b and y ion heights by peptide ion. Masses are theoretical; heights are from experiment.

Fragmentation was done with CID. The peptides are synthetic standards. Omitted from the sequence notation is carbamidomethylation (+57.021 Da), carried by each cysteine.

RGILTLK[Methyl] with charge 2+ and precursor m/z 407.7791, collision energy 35
peak(161.1284, 63) y1; peak(271.1765, 1) b5^2; peak(274.2125, 15) y2; peak(327.2139, 2) b3; peak(375.2602, 10) y3
peak(440.2980, 8) b4; peak(488.3443, 7) y4; peak(541.3456, 38) b5; peak(601.4283, 6) y5; peak(654.4297, 100) b6
peak(658.4498, 29) y6

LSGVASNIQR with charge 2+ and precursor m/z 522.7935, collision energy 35
peak(175.1190, 8) y1; peak(201.1234, 8) b2; peak(258.1448, 6) b3; peak(303.1775, 13) y2; peak(344.6905, 1) y6^2
peak(357.2133, 24) b4; peak(416.2616, 8) y3; peak(422.7354, 9) y8^2; peak(428.2504, 19) b5; peak(466.2514, 7) y9^2
peak(515.2824, 6) b6; peak(530.3045, 12) y4; peak(617.3365, 49) y5; peak(629.3253, 2) b7; peak(688.3737, 100) y6
peak(742.4094, 5) b8; peak(787.4421, 6) y7; peak(844.4636, 29) y8; peak(870.4680, 11) b9; peak(931.4955, 4) y9

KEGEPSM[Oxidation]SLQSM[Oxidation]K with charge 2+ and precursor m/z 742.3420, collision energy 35
peak(381.1802, 17) y3; peak(444.2089, 42) b4; peak(520.7412, 8) y9^2; peak(669.2892, 8) b12^2; peak(678.2945, 67) y12^2
peak(709.3549, 25) y6; peak(975.4452, 8) b9; peak(1040.4751, 100) y9; peak(1103.5038, 17) b10; peak(1226.5392, 17) y11
peak(1355.5818, 17) y12

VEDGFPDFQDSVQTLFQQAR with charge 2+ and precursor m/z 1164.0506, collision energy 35
peak(374.2146, 6) y3; peak(502.2732, 23) y4; peak(548.2351, 9) b5; peak(645.2878, 2) b6; peak(649.3416, 61) y5
peak(760.3148, 4) b7; peak(762.4257, 25) y6; peak(784.3968, 2) y13^2; peak(863.4734, 39) y7; peak(890.4366, 100) y15^2
peak(907.3832, 5) b8; peak(963.9709, 15) y16^2; peak(991.5320, 47) y8; peak(992.4816, 46) y17^2; peak(1035.4418, 10) b9
peak(1049.9951, 6) y18^2; peak(1090.6003, 13) y9; peak(1114.5164, 8) y19^2; peak(1150.4688, 9) b10; peak(1177.6324, 28) y10
peak(1237.5007, 3) b11; peak(1292.6593, 26) y11; peak(1336.5692, 12) b12; peak(1420.7179, 20) y12; peak(1464.6278, 10) b13
peak(1565.6754, 7) b14; peak(1567.7864, 16) y13; peak(1678.7595, 14) b15; peak(1682.8132, 4) y14; peak(1779.8661, 40) y15
peak(1825.8279, 5) b16; peak(1953.8865, 3) b17

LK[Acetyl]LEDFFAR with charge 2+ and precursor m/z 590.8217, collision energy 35
peak(175.1190, 3) y1; peak(246.1561, 3) y2; peak(284.1969, 45) b2; peak(393.2245, 5) y3; peak(397.2809, 16) b3
peak(526.3235, 5) b4; peak(534.2797, 22) y8^2; peak(540.2929, 10) y4; peak(641.3505, 4) b5; peak(655.3198, 13) y5
peak(784.3624, 34) y6; peak(788.4189, 2) b6; peak(897.4465, 100) y7; peak(935.4873, 2) b7; peak(1006.5244, 4) b8

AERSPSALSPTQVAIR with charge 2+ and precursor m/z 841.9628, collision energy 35
peak(357.1881, 13) b3; peak(359.2401, 2) y3; peak(444.2201, 9) b4; peak(458.3085, 2) y4; peak(498.7591, 2) b10^2
peak(528.3140, 2) y10^2; peak(541.2729, 1) b5; peak(549.2829, 2) b11^2; peak(586.3671, 5) y5; peak(613.3122, 4) b12^2
peak(620.3564, 3) y12^2; peak(628.3049, 4) b6; peak(662.8464, 5) b13^2; peak(663.8724, 2) y13^2; peak(687.4148, 3) y6
peak(698.3650, 5) b14^2; peak(699.3420, 6) b7; peak(741.9230, 100) y14^2; peak(754.9070, 3) b15^2; peak(784.4676, 35) y7
peak(806.4443, 9) y15^2; peak(812.4261, 18) b8; peak(871.4996, 34) y8; peak(899.4581, 20) b9; peak(984.5837, 19) y9
peak(996.5109, 2) b10; peak(1055.6207, 11) y10; peak(1097.5586, 3) b11; peak(1142.6528, 7) y11; peak(1225.6172, 6) b12
peak(1239.7056, 62) y12; peak(1324.6855, 8) b13; peak(1326.7375, 37) y13; peak(1395.7227, 9) b14; peak(1508.8068, 20) b15

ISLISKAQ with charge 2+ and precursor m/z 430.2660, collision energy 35
peak(147.0764, 3) y1; peak(201.1234, 42) b2; peak(217.1239, 2) y4^2; peak(218.1135, 7) y2; peak(314.2074, 33) b3
peak(330.2080, 38) y6^2; peak(346.2085, 15) y3; peak(357.2314, 1) b7^2; peak(373.7240, 5) y7^2; peak(433.2405, 2) y4
peak(514.3235, 4) b5; peak(546.3246, 87) y5; peak(642.4185, 3) b6; peak(659.4086, 100) y6; peak(713.4556, 7) b7
peak(746.4407, 23) y7

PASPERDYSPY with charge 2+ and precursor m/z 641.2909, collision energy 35
peak(256.1292, 10) b3; peak(279.1339, 76) y2; peak(366.1660, 12) y3; peak(458.7116, 2) b8^2; peak(482.2245, 2) b5
peak(502.2276, 4) b9^2; peak(513.7300, 6) y8^2; peak(529.2293, 3) y4; peak(550.7540, 23) b10^2; peak(557.2460, 5) y9^2
peak(592.7646, 1) y10^2; peak(753.3526, 7) b7; peak(800.3574, 4) y6; peak(916.4159, 19) b8; peak(929.4000, 1) y7
peak(1003.4479, 100) b9; peak(1026.4528, 32) y8; peak(1113.4847, 10) y9; peak(1184.5219, 2) y10